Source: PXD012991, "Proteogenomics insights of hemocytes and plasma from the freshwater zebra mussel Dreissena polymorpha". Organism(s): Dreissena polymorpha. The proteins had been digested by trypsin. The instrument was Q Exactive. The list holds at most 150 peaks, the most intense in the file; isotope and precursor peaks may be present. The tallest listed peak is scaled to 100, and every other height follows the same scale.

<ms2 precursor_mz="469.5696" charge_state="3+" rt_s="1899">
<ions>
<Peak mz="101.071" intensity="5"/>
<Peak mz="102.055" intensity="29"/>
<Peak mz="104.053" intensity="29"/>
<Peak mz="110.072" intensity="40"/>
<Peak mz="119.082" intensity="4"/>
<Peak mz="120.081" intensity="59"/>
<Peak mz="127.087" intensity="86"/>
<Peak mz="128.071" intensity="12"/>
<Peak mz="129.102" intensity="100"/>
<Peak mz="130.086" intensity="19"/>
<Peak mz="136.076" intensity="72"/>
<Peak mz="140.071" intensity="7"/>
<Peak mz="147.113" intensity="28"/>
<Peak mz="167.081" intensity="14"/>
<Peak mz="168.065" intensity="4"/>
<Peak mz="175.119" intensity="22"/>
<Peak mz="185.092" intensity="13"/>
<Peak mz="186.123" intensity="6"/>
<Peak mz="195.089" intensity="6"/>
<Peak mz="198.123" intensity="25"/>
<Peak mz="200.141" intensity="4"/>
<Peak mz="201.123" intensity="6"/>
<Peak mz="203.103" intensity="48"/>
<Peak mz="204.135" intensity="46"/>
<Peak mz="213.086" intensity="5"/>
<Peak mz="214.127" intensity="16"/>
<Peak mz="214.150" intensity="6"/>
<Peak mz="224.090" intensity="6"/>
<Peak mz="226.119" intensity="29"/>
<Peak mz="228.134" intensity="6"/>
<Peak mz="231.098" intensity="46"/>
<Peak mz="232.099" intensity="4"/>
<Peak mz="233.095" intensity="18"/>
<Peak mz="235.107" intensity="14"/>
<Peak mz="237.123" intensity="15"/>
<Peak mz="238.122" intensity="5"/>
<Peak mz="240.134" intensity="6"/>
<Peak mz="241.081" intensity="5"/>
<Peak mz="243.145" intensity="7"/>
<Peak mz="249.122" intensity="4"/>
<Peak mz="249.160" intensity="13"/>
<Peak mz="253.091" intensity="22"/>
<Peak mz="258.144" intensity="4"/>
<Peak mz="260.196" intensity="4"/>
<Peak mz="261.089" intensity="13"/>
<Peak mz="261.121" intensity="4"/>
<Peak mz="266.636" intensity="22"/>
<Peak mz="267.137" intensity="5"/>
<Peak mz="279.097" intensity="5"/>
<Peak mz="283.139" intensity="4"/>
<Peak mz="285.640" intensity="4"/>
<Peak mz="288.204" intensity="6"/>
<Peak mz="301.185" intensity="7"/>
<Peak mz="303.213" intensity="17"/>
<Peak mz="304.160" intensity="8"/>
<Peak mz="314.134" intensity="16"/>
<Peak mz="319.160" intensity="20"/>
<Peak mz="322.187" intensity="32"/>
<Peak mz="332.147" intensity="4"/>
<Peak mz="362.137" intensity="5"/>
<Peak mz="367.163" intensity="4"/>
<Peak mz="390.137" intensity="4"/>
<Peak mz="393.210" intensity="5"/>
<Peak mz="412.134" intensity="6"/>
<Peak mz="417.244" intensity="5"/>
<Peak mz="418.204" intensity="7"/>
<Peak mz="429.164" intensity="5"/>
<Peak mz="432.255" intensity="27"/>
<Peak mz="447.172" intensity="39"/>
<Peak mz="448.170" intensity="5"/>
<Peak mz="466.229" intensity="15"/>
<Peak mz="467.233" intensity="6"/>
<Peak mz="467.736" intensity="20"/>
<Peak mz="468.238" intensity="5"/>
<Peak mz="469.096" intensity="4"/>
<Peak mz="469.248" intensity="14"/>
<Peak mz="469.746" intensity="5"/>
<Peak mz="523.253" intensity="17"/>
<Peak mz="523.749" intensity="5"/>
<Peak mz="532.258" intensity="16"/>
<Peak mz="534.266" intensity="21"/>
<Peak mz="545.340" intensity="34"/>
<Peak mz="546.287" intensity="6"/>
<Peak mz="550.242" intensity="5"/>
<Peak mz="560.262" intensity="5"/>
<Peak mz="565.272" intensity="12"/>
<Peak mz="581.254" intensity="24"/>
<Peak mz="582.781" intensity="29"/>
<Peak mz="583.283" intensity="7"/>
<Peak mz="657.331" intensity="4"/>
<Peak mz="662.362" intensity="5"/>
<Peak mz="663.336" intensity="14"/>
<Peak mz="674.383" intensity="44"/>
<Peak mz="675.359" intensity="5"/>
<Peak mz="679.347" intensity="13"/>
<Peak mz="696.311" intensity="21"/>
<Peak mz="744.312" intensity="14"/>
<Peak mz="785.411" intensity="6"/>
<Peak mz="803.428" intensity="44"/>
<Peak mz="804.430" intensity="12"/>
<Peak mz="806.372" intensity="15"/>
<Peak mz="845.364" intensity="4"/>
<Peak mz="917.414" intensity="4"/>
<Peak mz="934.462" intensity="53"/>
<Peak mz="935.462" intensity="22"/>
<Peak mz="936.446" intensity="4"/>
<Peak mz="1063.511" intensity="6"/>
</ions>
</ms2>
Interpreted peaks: 147.113 = y1; 303.213 = y2; 432.255 = y3; 545.340 = y4; 674.383 = y5; 803.428 = y6; 934.462 = y7; 467.736 = y7++; 1063.511 = y8; 532.258 = y8++; 582.781 = y9++; 243.145 = b2; 237.123 = b4++; 367.163 = b6++; 129.102 = y1-H2O; 130.086 = y1-NH3; 785.411 = y6-H2O; 393.210 = y6-H2O++; 523.253 = y8-H2O++; 226.119 = b2-NH3; 362.137 = int. TEM; 102.055 = E immonium; 104.053 = M immonium; 468.238 = y7++ isotope; 523.749 = y8-H2O++ isotope; 583.283 = y9++ isotope; 804.430 = y6 isotope; 935.462 = y7 isotope
Call: AK(+43.01)TEMEELERK
ID confidence: 0.90
Close rivals: none
Modifications: carbamylation on K2
Calculated monoisotopic mass: 1405.6871 Da
Mass error: -0.1 ppm
Bonds covered: 9 of 10
Measured neutral mass: 1405.687 Da
Order not fixed by the main ion series: A1-K2